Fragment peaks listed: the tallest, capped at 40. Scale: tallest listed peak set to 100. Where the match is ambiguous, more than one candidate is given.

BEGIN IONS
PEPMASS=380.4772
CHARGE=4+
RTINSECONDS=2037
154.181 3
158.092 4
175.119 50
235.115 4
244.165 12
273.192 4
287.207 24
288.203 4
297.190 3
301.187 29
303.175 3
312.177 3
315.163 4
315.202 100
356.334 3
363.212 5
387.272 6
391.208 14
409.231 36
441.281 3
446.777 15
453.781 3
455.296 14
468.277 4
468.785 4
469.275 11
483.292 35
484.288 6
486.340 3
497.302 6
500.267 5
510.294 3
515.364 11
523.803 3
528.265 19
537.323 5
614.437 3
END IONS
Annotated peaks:
* 175.119 = y1+
* 312.177 = y2+
* 453.781 = b8++
* 497.302 = b9++
* 158.092 = y1-NH3+
Top hit: VFPRPVLPSLTHR (0.75)
Observed mass: 1517.880 Da

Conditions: The sample is from Homo sapiens. Sample conditions: material: primary meningeal cells; extract: tryptic digest, total proteome. Cleavage enzyme: trypsin. Run on Q Exactive HF.